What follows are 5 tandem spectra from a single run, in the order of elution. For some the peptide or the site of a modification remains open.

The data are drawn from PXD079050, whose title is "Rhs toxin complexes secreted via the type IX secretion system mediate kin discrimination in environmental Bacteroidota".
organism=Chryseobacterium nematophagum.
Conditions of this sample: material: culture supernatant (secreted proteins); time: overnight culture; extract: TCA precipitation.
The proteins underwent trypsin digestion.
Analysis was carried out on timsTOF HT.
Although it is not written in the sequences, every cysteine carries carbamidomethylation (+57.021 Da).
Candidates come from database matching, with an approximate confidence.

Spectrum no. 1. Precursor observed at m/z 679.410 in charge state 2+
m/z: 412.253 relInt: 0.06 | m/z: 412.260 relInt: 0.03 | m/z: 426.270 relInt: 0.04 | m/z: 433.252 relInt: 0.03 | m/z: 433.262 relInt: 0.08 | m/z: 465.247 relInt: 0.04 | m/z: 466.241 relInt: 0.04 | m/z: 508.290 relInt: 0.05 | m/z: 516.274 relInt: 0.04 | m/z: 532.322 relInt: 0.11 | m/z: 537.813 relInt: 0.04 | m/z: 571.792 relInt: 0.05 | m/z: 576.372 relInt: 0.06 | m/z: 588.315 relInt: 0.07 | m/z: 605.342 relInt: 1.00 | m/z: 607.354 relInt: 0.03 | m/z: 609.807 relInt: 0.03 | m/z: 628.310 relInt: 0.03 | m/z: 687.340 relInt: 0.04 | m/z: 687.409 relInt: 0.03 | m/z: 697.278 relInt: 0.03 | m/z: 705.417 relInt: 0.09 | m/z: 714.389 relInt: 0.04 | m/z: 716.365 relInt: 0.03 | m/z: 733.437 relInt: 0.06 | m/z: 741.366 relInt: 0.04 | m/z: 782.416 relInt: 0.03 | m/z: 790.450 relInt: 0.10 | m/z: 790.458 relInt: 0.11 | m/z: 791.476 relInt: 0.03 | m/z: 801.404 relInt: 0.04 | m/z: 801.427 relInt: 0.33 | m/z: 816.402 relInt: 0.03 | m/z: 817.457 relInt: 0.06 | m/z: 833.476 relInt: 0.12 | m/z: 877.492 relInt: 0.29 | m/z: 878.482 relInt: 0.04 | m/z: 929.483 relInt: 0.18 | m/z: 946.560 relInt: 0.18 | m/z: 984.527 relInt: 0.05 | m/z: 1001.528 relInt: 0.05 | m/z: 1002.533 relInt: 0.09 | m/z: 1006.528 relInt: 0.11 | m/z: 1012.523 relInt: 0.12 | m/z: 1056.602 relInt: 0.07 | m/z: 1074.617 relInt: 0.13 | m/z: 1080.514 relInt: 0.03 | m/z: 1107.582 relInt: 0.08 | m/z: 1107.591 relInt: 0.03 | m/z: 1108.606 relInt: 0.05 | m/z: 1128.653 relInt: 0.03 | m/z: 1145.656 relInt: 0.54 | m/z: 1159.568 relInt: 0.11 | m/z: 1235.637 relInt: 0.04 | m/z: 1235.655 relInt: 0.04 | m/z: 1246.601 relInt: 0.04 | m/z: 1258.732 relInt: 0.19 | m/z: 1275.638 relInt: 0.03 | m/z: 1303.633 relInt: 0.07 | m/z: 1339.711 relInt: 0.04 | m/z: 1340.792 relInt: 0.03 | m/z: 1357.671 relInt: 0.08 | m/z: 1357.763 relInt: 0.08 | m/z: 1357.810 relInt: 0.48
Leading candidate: VLAQIQESTLKK (99%)
Mods: none; Protein's organism: Chryseobacterium nematophagum
Ions assigned:
m/z: 412.253 relInt: 0.06 assignment: b4 | m/z: 412.260 relInt: 0.03 assignment: ? | m/z: 426.270 relInt: 0.04 assignment: int LAQI | m/z: 433.252 relInt: 0.03 assignment: ? | m/z: 433.262 relInt: 0.08 assignment: ? | m/z: 465.247 relInt: 0.04 assignment: ? | m/z: 466.241 relInt: 0.04 assignment: ? | m/z: 508.290 relInt: 0.05 assignment: ? | m/z: 516.274 relInt: 0.04 assignment: ? | m/z: 532.322 relInt: 0.11 assignment: ? | m/z: 537.813 relInt: 0.04 assignment: y9²⁺ | m/z: 571.792 relInt: 0.05 assignment: ? | m/z: 576.372 relInt: 0.06 assignment: y5 | m/z: 588.315 relInt: 0.07 assignment: ? | m/z: 605.342 relInt: 1.00 assignment: ? | m/z: 607.354 relInt: 0.03 assignment: ? | m/z: 609.807 relInt: 0.03 assignment: ? | m/z: 628.310 relInt: 0.03 assignment: ? | m/z: 687.340 relInt: 0.04 assignment: ? | m/z: 687.409 relInt: 0.03 assignment: y6-H2O | m/z: 697.278 relInt: 0.03 assignment: ? | m/z: 705.417 relInt: 0.09 assignment: y6 | m/z: 714.389 relInt: 0.04 assignment: ? | m/z: 716.365 relInt: 0.03 assignment: ? | m/z: 733.437 relInt: 0.06 assignment: ? | m/z: 741.366 relInt: 0.04 assignment: ? | m/z: 782.416 relInt: 0.03 assignment: ? | m/z: 790.450 relInt: 0.10 assignment: ? | m/z: 790.458 relInt: 0.11 assignment: ? | m/z: 791.476 relInt: 0.03 assignment: ? | m/z: 801.404 relInt: 0.04 assignment: ? | m/z: 801.427 relInt: 0.33 assignment: ? | m/z: 816.402 relInt: 0.03 assignment: ? | m/z: 817.457 relInt: 0.06 assignment: ? | m/z: 833.476 relInt: 0.12 assignment: y7 | m/z: 877.492 relInt: 0.29 assignment: ? | m/z: 878.482 relInt: 0.04 assignment: ? | m/z: 929.483 relInt: 0.18 assignment: ? | m/z: 946.560 relInt: 0.18 assignment: y8 | m/z: 984.527 relInt: 0.05 assignment: ? | m/z: 1001.528 relInt: 0.05 assignment: ? | m/z: 1002.533 relInt: 0.09 assignment: ? | m/z: 1006.528 relInt: 0.11 assignment: ? | m/z: 1012.523 relInt: 0.12 assignment: ? | m/z: 1056.602 relInt: 0.07 assignment: y9-H2O | m/z: 1074.617 relInt: 0.13 assignment: y9 | m/z: 1080.514 relInt: 0.03 assignment: ? | m/z: 1107.582 relInt: 0.08 assignment: ? | m/z: 1107.591 relInt: 0.03 assignment: ? | m/z: 1108.606 relInt: 0.05 assignment: ? | m/z: 1128.653 relInt: 0.03 assignment: ? | m/z: 1145.656 relInt: 0.54 assignment: y10 | m/z: 1159.568 relInt: 0.11 assignment: ? | m/z: 1235.637 relInt: 0.04 assignment: ? | m/z: 1235.655 relInt: 0.04 assignment: ? | m/z: 1246.601 relInt: 0.04 assignment: ? | m/z: 1258.732 relInt: 0.19 assignment: y11 | m/z: 1275.638 relInt: 0.03 assignment: ? | m/z: 1303.633 relInt: 0.07 assignment: ? | m/z: 1339.711 relInt: 0.04 assignment: ? | m/z: 1340.792 relInt: 0.03 assignment: ? | m/z: 1357.671 relInt: 0.08 assignment: ? | m/z: 1357.763 relInt: 0.08 assignment: ? | m/z: 1357.810 relInt: 0.48 assignment: prec
Looks chimeric with: IYRVPGDQTESGKPYIGR (3+, m/z 679.36): 508.290 [y4]; 532.322 [b4]; 605.342 [y5]; 733.437 [y6]; 790.458 [y7]; 801.427 [b7]; 877.492 [y8]; 929.483 [b8]; 1006.528 [y9]; 1107.582 [y10]; 1235.637 [y11]; 1303.633 [b12]

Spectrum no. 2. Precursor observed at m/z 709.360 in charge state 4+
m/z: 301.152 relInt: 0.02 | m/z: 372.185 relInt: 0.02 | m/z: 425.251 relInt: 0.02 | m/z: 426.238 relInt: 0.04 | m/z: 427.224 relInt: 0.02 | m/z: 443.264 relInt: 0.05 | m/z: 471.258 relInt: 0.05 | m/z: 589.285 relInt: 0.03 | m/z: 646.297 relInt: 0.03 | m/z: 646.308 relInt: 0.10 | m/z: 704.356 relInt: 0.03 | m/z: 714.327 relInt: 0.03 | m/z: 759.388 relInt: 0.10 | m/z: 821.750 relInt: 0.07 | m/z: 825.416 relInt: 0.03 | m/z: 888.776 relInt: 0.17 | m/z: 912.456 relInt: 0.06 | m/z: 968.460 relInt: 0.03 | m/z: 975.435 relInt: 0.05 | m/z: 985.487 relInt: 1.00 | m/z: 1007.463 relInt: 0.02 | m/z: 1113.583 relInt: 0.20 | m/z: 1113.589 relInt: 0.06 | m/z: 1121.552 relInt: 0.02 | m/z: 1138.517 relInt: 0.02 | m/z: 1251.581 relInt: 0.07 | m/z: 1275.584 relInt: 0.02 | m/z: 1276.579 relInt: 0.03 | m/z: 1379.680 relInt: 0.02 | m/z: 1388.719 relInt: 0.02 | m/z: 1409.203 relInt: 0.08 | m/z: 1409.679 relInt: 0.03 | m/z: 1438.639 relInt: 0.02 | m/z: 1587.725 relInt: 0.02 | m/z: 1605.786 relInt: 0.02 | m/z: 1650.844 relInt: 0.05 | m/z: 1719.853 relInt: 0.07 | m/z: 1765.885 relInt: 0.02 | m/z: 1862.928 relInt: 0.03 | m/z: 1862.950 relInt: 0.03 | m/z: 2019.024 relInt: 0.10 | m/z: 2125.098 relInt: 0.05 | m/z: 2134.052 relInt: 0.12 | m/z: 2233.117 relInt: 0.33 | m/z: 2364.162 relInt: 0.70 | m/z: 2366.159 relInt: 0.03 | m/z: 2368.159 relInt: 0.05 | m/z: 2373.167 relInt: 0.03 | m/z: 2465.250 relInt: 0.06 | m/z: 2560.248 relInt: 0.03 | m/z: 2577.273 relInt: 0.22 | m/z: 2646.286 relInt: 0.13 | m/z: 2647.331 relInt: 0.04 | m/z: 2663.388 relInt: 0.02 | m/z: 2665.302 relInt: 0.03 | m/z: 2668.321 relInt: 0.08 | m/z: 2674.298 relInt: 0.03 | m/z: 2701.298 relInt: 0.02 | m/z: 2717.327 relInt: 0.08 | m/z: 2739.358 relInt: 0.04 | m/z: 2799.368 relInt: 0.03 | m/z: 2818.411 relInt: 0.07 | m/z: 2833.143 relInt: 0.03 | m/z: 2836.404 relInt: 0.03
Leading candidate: VASNVMVDRPDGGFYLKPEIGYHNR (99%)
Mods: none
Ions assigned:
m/z: 301.152 relInt: 0.02 assignment: int SNV | m/z: 372.185 relInt: 0.02 assignment: b4 | m/z: 425.251 relInt: 0.02 assignment: ? | m/z: 426.238 relInt: 0.04 assignment: ? | m/z: 427.224 relInt: 0.02 assignment: ? | m/z: 443.264 relInt: 0.05 assignment: a5 | m/z: 471.258 relInt: 0.05 assignment: b5 | m/z: 589.285 relInt: 0.03 assignment: y4 | m/z: 646.297 relInt: 0.03 assignment: ? | m/z: 646.308 relInt: 0.10 assignment: y5 | m/z: 704.356 relInt: 0.03 assignment: ? | m/z: 714.327 relInt: 0.03 assignment: ? | m/z: 759.388 relInt: 0.10 assignment: y6 | m/z: 821.750 relInt: 0.07 assignment: y21³⁺ | m/z: 825.416 relInt: 0.03 assignment: ? | m/z: 888.776 relInt: 0.17 assignment: y23³⁺ | m/z: 912.456 relInt: 0.06 assignment: y24³⁺ | m/z: 968.460 relInt: 0.03 assignment: y8-NH3 | m/z: 975.435 relInt: 0.05 assignment: ? | m/z: 985.487 relInt: 1.00 assignment: y8 | m/z: 1007.463 relInt: 0.02 assignment: ? | m/z: 1113.583 relInt: 0.20 assignment: y9 | m/z: 1113.589 relInt: 0.06 assignment: ? | m/z: 1121.552 relInt: 0.02 assignment: ? | m/z: 1138.517 relInt: 0.02 assignment: ? | m/z: 1251.581 relInt: 0.07 assignment: ? | m/z: 1275.584 relInt: 0.02 assignment: ? | m/z: 1276.579 relInt: 0.03 assignment: ? | m/z: 1379.680 relInt: 0.02 assignment: ? | m/z: 1388.719 relInt: 0.02 assignment: ? | m/z: 1409.203 relInt: 0.08 assignment: ? | m/z: 1409.679 relInt: 0.03 assignment: ? | m/z: 1438.639 relInt: 0.02 assignment: ? | m/z: 1587.725 relInt: 0.02 assignment: ? | m/z: 1605.786 relInt: 0.02 assignment: ? | m/z: 1650.844 relInt: 0.05 assignment: y14 | m/z: 1719.853 relInt: 0.07 assignment: ? | m/z: 1765.885 relInt: 0.02 assignment: y15 | m/z: 1862.928 relInt: 0.03 assignment: y16 | m/z: 1862.950 relInt: 0.03 assignment: ? | m/z: 2019.024 relInt: 0.10 assignment: y17 | m/z: 2125.098 relInt: 0.05 assignment: ? | m/z: 2134.052 relInt: 0.12 assignment: y18 | m/z: 2233.117 relInt: 0.33 assignment: y19 | m/z: 2364.162 relInt: 0.70 assignment: y20 | m/z: 2366.159 relInt: 0.03 assignment: ? | m/z: 2368.159 relInt: 0.05 assignment: ? | m/z: 2373.167 relInt: 0.03 assignment: ? | m/z: 2465.250 relInt: 0.06 assignment: ? | m/z: 2560.248 relInt: 0.03 assignment: y22-NH3 | m/z: 2577.273 relInt: 0.22 assignment: y22 | m/z: 2646.286 relInt: 0.13 assignment: y23-H2O | m/z: 2647.331 relInt: 0.04 assignment: ? | m/z: 2663.388 relInt: 0.02 assignment: ? | m/z: 2665.302 relInt: 0.03 assignment: ? | m/z: 2668.321 relInt: 0.08 assignment: ? | m/z: 2674.298 relInt: 0.03 assignment: ? | m/z: 2701.298 relInt: 0.02 assignment: ? | m/z: 2717.327 relInt: 0.08 assignment: y24-H2O | m/z: 2739.358 relInt: 0.04 assignment: ? | m/z: 2799.368 relInt: 0.03 assignment: ? | m/z: 2818.411 relInt: 0.07 assignment: ? | m/z: 2833.143 relInt: 0.03 assignment: ? | m/z: 2836.404 relInt: 0.03 assignment: ?

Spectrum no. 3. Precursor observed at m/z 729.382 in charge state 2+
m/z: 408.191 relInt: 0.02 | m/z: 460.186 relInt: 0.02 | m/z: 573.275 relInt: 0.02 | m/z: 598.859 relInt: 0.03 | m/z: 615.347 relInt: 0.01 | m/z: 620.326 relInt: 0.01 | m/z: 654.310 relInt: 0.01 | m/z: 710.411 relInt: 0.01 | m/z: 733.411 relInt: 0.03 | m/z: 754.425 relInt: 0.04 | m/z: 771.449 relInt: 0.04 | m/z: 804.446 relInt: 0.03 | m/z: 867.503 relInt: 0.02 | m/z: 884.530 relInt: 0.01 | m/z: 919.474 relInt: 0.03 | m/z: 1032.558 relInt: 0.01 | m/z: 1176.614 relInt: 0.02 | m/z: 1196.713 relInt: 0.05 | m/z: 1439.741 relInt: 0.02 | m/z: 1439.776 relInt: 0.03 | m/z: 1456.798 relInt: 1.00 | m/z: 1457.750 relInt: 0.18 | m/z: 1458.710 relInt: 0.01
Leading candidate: [Gln->pyro-Glu]-QGIGSLDALTDKEK (45%); alternatively [Gln->pyro-Glu]-QGLGSLDALTDKEK (45%)
The I/L forms fit the peaks equally well.
Ions assigned for the leading candidate:
m/z: 408.191 relInt: 0.02 assignment: b5-H2O | m/z: 460.186 relInt: 0.02 assignment: ? | m/z: 573.275 relInt: 0.02 assignment: ? | m/z: 598.859 relInt: 0.03 assignment: ? | m/z: 615.347 relInt: 0.01 assignment: ? | m/z: 620.326 relInt: 0.01 assignment: y5 | m/z: 654.310 relInt: 0.01 assignment: b7 | m/z: 710.411 relInt: 0.01 assignment: ? | m/z: 733.411 relInt: 0.03 assignment: y6 | m/z: 754.425 relInt: 0.04 assignment: ? | m/z: 771.449 relInt: 0.04 assignment: ? | m/z: 804.446 relInt: 0.03 assignment: y7 | m/z: 867.503 relInt: 0.02 assignment: ? | m/z: 884.530 relInt: 0.01 assignment: ? | m/z: 919.474 relInt: 0.03 assignment: y8 | m/z: 1032.558 relInt: 0.01 assignment: y9 | m/z: 1176.614 relInt: 0.02 assignment: y11 | m/z: 1196.713 relInt: 0.05 assignment: ? | m/z: 1439.741 relInt: 0.02 assignment: ? | m/z: 1439.776 relInt: 0.03 assignment: ? | m/z: 1456.798 relInt: 1.00 assignment: ? | m/z: 1457.750 relInt: 0.18 assignment: prec | m/z: 1458.710 relInt: 0.01 assignment: ?

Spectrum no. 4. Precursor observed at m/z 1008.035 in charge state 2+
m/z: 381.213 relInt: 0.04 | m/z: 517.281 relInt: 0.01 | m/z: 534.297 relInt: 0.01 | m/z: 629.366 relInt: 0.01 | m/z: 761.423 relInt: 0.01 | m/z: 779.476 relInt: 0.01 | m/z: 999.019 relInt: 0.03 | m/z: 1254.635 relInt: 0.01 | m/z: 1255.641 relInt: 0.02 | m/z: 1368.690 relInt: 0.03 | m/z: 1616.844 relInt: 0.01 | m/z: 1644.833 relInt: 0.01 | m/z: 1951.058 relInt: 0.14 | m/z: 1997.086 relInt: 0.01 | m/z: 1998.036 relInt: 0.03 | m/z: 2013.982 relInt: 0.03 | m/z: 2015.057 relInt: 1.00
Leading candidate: AVSIYLNPTKDAM[Oxidation]TIFSK (90%)
Mods: oxidation on M13; Protein's organism: Chryseobacterium nematophagum
Ions assigned:
m/z: 381.213 relInt: 0.04 assignment: y3 | m/z: 517.281 relInt: 0.01 assignment: ? | m/z: 534.297 relInt: 0.01 assignment: b5 | m/z: 629.366 relInt: 0.01 assignment: b6-H2O | m/z: 761.423 relInt: 0.01 assignment: b7 | m/z: 779.476 relInt: 0.01 assignment: ? | m/z: 999.019 relInt: 0.03 assignment: prec-H2O²⁺ | m/z: 1254.635 relInt: 0.01 assignment: y11 | m/z: 1255.641 relInt: 0.02 assignment: y11 M+1 | m/z: 1368.690 relInt: 0.03 assignment: y12 | m/z: 1616.844 relInt: 0.01 assignment: b15-H2O | m/z: 1644.833 relInt: 0.01 assignment: y14 | m/z: 1951.058 relInt: 0.14 assignment: ? | m/z: 1997.086 relInt: 0.01 assignment: ? | m/z: 1998.036 relInt: 0.03 assignment: ? | m/z: 2013.982 relInt: 0.03 assignment: ? | m/z: 2015.057 relInt: 1.00 assignment: prec

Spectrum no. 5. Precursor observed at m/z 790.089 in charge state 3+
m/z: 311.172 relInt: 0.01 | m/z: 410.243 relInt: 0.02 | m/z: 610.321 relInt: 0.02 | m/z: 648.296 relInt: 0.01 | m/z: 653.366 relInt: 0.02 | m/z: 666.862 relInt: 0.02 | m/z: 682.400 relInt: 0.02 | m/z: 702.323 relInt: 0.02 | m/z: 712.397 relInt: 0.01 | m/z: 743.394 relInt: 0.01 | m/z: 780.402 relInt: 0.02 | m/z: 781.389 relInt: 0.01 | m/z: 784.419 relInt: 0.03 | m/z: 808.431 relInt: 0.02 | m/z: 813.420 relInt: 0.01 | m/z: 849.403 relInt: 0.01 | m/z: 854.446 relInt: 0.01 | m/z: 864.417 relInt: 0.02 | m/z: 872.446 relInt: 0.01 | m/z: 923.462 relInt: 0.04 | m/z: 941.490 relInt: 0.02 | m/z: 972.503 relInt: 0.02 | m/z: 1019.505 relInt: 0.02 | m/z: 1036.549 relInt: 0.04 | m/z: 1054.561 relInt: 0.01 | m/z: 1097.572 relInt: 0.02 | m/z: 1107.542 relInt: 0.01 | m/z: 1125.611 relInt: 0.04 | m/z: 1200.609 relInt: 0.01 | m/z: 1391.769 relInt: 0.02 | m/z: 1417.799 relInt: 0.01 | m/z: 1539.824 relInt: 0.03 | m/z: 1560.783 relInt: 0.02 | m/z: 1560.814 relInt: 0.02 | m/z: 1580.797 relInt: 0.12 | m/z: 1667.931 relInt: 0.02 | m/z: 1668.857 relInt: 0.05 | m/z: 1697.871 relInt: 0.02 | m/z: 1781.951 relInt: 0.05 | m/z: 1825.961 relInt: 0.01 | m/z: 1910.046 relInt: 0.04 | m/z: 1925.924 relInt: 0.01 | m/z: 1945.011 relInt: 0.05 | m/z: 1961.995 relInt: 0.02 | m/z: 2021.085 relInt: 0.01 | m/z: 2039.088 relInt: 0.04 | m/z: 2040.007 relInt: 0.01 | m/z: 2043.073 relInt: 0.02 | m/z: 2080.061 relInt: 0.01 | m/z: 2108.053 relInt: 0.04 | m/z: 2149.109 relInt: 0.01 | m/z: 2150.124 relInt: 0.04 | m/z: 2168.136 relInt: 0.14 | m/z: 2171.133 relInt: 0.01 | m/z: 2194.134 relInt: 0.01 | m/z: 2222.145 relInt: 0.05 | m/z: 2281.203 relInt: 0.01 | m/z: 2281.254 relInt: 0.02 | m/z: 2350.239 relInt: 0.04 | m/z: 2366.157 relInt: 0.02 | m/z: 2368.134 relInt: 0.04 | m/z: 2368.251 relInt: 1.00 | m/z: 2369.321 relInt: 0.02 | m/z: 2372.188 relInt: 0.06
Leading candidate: SLEEKDFKELLLDHYTFLK (99%)
Mods: none; Protein's organism: Chryseobacterium nematophagum
Ions assigned:
m/z: 311.172 relInt: 0.01 assignment: ? | m/z: 410.243 relInt: 0.02 assignment: ? | m/z: 610.321 relInt: 0.02 assignment: b10²⁺ | m/z: 648.296 relInt: 0.01 assignment: ? | m/z: 653.366 relInt: 0.02 assignment: y5-H2O | m/z: 666.862 relInt: 0.02 assignment: b11²⁺ | m/z: 682.400 relInt: 0.02 assignment: ? | m/z: 702.323 relInt: 0.02 assignment: b6 | m/z: 712.397 relInt: 0.01 assignment: ? | m/z: 743.394 relInt: 0.01 assignment: ? | m/z: 780.402 relInt: 0.02 assignment: ? | m/z: 781.389 relInt: 0.01 assignment: ? | m/z: 784.419 relInt: 0.03 assignment: prec-NH3³⁺ | m/z: 808.431 relInt: 0.02 assignment: y6 | m/z: 813.420 relInt: 0.01 assignment: ? | m/z: 849.403 relInt: 0.01 assignment: b7 | m/z: 854.446 relInt: 0.01 assignment: ? | m/z: 864.417 relInt: 0.02 assignment: ? | m/z: 872.446 relInt: 0.01 assignment: ? | m/z: 923.462 relInt: 0.04 assignment: y7 | m/z: 941.490 relInt: 0.02 assignment: ? | m/z: 972.503 relInt: 0.02 assignment: b16-H2O²⁺ | m/z: 1019.505 relInt: 0.02 assignment: y8-NH3 | m/z: 1036.549 relInt: 0.04 assignment: y8 | m/z: 1054.561 relInt: 0.01 assignment: ? | m/z: 1097.572 relInt: 0.02 assignment: ? | m/z: 1107.542 relInt: 0.01 assignment: ? | m/z: 1125.611 relInt: 0.04 assignment: ? | m/z: 1200.609 relInt: 0.01 assignment: ? | m/z: 1391.769 relInt: 0.02 assignment: y11 | m/z: 1417.799 relInt: 0.01 assignment: ? | m/z: 1539.824 relInt: 0.03 assignment: ? | m/z: 1560.783 relInt: 0.02 assignment: ? | m/z: 1560.814 relInt: 0.02 assignment: b13 | m/z: 1580.797 relInt: 0.12 assignment: ? | m/z: 1667.931 relInt: 0.02 assignment: ? | m/z: 1668.857 relInt: 0.05 assignment: ? | m/z: 1697.871 relInt: 0.02 assignment: b14 | m/z: 1781.951 relInt: 0.05 assignment: y14 | m/z: 1825.961 relInt: 0.01 assignment: ? | m/z: 1910.046 relInt: 0.04 assignment: y15 | m/z: 1925.924 relInt: 0.01 assignment: ? | m/z: 1945.011 relInt: 0.05 assignment: ? | m/z: 1961.995 relInt: 0.02 assignment: b16 | m/z: 2021.085 relInt: 0.01 assignment: y16-H2O | m/z: 2039.088 relInt: 0.04 assignment: y16 | m/z: 2040.007 relInt: 0.01 assignment: ? | m/z: 2043.073 relInt: 0.02 assignment: ? | m/z: 2080.061 relInt: 0.01 assignment: ? | m/z: 2108.053 relInt: 0.04 assignment: ? | m/z: 2149.109 relInt: 0.01 assignment: ? | m/z: 2150.124 relInt: 0.04 assignment: y17-H2O | m/z: 2168.136 relInt: 0.14 assignment: y17 | m/z: 2171.133 relInt: 0.01 assignment: ? | m/z: 2194.134 relInt: 0.01 assignment: a18 | m/z: 2222.145 relInt: 0.05 assignment: b18 | m/z: 2281.203 relInt: 0.01 assignment: y18 | m/z: 2281.254 relInt: 0.02 assignment: ? | m/z: 2350.239 relInt: 0.04 assignment: ? | m/z: 2366.157 relInt: 0.02 assignment: ? | m/z: 2368.134 relInt: 0.04 assignment: ? | m/z: 2368.251 relInt: 1.00 assignment: prec | m/z: 2369.321 relInt: 0.02 assignment: ? | m/z: 2372.188 relInt: 0.06 assignment: ?